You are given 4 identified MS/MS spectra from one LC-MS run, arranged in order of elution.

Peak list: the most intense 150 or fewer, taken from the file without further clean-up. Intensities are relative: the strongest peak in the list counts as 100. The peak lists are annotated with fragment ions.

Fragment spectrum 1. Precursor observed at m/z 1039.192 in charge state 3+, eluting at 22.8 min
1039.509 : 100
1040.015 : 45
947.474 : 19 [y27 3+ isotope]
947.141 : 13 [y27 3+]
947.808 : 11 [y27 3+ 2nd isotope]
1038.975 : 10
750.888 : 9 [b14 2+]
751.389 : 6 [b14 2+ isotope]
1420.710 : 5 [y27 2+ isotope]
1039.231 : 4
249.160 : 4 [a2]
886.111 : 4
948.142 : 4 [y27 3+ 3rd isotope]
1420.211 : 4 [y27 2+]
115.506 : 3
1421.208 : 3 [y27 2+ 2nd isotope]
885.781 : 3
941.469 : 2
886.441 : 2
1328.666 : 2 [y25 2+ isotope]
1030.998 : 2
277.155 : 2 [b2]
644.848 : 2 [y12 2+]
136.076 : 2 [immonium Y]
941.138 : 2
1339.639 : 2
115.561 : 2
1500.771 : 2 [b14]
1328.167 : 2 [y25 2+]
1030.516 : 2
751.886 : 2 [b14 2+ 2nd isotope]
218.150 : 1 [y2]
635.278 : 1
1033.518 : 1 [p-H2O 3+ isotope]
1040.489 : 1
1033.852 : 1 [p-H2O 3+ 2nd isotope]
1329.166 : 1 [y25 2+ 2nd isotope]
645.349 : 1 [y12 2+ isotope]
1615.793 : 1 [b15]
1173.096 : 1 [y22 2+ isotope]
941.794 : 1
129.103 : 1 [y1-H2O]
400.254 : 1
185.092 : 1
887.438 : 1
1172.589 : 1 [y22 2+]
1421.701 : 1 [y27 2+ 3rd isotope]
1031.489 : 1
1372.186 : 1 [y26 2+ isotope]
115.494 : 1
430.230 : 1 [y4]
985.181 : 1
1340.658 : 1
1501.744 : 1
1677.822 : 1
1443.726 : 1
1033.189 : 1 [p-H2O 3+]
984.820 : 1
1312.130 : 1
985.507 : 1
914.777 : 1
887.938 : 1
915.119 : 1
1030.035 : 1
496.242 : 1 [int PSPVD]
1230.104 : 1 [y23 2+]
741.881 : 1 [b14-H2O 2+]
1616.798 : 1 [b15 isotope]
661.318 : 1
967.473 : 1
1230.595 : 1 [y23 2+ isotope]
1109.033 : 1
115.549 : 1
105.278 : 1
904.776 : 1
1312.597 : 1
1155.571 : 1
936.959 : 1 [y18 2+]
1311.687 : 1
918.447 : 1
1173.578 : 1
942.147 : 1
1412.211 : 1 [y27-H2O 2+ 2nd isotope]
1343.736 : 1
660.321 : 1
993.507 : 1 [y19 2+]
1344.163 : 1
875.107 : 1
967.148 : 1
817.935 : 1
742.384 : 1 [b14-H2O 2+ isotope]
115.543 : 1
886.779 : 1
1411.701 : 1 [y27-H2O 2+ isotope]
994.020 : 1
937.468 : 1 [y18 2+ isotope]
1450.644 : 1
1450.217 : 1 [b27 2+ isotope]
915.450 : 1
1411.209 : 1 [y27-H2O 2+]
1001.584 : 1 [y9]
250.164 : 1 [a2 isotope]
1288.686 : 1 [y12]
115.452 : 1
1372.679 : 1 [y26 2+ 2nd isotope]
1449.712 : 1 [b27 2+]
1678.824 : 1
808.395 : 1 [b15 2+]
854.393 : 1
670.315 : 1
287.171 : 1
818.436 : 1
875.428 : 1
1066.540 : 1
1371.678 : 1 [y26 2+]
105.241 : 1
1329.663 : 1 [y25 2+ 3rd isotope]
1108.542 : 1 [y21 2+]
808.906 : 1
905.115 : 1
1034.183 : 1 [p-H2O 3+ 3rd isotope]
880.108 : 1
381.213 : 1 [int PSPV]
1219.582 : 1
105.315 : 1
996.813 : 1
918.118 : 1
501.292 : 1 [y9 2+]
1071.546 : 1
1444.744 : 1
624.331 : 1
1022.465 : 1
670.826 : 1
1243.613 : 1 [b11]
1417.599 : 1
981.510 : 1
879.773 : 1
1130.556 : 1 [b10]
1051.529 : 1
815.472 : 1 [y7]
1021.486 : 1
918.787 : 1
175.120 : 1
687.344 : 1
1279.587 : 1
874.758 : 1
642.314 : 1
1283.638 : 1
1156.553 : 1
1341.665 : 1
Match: YLPSPVDKDDIVGTDPDTGESVTRKPDAK
Assignment confidence: firm, 99%
Other contenders: none found
Mods: none

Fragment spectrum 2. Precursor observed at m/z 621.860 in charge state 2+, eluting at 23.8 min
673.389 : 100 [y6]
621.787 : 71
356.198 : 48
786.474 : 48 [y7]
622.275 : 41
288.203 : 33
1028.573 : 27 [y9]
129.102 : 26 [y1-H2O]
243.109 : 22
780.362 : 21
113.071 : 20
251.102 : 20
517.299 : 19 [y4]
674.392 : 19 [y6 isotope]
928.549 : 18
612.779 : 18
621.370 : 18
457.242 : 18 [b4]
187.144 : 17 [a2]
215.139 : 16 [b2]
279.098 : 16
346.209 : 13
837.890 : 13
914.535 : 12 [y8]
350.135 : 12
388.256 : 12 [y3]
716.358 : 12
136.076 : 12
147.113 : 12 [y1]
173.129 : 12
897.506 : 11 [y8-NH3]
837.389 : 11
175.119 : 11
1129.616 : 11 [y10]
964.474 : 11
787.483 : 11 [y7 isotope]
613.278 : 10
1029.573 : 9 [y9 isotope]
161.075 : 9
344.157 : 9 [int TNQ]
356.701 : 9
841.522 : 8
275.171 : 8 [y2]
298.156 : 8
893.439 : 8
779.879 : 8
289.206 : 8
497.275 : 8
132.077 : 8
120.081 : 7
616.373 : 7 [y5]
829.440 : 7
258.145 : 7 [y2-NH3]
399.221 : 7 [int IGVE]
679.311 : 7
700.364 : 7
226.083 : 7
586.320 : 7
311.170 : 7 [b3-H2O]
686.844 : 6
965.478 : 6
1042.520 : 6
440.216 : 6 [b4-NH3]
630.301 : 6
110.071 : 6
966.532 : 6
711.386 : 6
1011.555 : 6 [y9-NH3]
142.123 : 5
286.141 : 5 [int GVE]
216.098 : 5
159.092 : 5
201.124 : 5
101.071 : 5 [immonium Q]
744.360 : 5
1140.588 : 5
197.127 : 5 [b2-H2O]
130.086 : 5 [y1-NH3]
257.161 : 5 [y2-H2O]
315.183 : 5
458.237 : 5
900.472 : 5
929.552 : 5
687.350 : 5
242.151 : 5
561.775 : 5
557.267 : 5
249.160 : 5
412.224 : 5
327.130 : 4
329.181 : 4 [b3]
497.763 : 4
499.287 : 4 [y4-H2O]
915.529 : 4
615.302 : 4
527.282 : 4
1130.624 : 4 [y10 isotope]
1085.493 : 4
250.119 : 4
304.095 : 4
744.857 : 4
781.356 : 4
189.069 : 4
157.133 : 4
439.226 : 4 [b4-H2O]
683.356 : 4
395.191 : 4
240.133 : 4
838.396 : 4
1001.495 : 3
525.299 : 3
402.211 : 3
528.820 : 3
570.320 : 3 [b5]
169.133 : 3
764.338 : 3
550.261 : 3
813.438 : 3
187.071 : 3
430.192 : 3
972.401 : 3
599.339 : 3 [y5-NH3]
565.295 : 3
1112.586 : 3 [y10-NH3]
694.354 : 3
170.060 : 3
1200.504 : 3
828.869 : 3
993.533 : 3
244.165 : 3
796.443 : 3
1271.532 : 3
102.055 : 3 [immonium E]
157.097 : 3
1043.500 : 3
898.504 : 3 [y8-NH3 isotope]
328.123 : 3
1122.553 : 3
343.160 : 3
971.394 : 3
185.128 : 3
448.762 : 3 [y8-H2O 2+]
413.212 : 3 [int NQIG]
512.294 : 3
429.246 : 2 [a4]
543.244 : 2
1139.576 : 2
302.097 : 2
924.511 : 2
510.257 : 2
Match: LTNQIGVELQK
Assignment confidence: firm, 99%
Other contenders: none found
Mods: none

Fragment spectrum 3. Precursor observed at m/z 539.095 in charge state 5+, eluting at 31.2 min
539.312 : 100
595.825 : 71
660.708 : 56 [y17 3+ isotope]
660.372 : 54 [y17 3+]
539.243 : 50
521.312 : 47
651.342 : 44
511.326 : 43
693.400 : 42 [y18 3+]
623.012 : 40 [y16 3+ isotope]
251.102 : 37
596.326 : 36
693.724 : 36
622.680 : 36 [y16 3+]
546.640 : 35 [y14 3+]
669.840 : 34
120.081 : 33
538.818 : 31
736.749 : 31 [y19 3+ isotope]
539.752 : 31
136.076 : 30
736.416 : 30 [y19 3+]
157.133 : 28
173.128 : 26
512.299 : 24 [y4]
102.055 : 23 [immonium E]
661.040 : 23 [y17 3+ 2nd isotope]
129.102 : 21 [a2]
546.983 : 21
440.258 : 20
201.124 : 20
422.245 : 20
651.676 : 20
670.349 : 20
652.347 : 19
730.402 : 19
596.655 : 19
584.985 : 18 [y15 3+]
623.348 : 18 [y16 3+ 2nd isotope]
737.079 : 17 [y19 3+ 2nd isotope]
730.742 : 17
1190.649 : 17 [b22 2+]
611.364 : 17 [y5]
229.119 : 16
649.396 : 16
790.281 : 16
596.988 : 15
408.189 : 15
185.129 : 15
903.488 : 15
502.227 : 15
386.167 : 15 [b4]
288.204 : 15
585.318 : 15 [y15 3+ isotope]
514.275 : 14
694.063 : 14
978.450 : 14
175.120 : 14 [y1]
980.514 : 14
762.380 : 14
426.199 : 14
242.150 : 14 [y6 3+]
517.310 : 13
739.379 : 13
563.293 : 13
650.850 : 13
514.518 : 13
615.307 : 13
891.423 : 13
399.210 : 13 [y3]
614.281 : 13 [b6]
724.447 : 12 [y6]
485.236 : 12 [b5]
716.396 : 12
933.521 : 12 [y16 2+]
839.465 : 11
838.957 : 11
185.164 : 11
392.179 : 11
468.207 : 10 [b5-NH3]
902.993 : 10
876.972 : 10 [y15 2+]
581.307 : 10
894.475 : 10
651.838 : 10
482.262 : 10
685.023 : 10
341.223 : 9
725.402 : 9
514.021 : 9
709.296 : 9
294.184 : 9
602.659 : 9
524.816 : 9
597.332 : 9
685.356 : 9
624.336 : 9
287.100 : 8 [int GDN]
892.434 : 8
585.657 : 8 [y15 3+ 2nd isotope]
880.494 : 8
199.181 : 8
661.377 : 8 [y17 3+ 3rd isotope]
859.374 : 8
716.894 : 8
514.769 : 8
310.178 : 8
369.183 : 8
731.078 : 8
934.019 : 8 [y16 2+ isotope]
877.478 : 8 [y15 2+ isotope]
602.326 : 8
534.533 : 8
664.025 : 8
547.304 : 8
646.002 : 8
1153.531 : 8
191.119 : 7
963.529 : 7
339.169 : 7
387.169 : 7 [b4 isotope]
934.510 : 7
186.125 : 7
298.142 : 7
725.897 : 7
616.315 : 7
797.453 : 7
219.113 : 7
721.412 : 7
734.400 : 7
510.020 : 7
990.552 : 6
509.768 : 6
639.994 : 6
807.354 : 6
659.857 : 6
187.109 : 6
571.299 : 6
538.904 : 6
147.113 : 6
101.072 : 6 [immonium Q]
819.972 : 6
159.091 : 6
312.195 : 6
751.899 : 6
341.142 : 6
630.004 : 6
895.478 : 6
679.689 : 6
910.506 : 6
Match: VGDNVEVLIDIREDKSGQLVLSHR
Assignment confidence: firm, 99%
Other contenders: none found
Mods: none

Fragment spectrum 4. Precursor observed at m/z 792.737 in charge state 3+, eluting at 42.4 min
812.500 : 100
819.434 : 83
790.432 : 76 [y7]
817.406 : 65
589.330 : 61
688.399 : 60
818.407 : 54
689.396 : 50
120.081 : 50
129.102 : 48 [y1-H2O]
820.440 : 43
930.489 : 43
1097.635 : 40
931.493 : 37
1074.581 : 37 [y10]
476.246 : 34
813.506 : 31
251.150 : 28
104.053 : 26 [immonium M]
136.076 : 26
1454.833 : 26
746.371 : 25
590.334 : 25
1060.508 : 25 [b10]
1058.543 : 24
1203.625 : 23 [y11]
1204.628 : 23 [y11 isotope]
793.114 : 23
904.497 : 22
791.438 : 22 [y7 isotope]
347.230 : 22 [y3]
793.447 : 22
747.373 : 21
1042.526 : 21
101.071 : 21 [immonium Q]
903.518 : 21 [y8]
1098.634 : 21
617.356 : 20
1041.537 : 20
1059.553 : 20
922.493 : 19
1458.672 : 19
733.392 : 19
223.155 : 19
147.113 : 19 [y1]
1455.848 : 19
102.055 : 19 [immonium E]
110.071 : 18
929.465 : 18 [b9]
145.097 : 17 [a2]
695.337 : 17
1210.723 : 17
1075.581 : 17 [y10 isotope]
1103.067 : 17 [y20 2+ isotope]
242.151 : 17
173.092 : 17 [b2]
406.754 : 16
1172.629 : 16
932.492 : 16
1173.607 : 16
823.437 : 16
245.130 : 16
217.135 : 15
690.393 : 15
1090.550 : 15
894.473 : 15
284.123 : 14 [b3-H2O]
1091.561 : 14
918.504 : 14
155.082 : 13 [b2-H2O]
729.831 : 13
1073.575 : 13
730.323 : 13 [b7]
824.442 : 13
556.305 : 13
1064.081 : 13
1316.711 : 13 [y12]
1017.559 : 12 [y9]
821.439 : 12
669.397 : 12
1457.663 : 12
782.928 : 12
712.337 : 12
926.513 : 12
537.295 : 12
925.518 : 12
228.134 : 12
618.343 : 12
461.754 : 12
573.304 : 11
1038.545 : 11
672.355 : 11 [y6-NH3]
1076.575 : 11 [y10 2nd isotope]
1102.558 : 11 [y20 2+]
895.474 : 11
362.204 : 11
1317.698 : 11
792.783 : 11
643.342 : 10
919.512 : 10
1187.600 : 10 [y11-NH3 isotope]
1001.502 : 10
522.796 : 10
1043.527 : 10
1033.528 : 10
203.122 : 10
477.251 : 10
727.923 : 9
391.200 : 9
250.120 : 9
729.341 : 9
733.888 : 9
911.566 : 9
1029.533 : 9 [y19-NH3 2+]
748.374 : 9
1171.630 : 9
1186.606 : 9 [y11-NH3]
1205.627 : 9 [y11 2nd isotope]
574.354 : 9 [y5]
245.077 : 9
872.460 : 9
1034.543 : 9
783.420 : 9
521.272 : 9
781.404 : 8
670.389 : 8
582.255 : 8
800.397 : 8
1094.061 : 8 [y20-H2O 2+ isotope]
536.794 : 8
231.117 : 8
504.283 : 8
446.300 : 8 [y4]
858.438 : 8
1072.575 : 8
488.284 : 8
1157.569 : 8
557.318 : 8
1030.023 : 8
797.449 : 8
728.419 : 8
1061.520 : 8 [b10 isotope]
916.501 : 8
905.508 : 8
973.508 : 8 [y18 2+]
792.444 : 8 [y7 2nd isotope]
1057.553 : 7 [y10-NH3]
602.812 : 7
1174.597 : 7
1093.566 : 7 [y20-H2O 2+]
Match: ATEEDALKAMLEGNLTDQVSLK
Assignment confidence: firm, 99%
Other contenders: none found
Mods: none
Apparently also in the isolation window: LNKAELQQFMLQIAEENNLK, charge 3, m/z 792.09; its peaks: 228.13 b2, 488.28 y4, 669.40 b6, 746.37 y6, 797.45 b7, 817.41 y7, 925.52 b8, 930.49 y8, 1058.54 y9, 1072.58 b9, 1171.63 y10

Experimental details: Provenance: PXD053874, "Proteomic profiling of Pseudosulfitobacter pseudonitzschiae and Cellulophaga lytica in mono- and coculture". Organisms in this study: Cellulophaga lytica and Pseudosulfitobacter pseudonitzschiae. Experimental condition: material: cells from agar colonies; medium: RMAR agar (1.2% agar). Proteins were proteolysed with trypsin. Mass spectrometer Orbitrap Exploris 480, fragmentation HCD.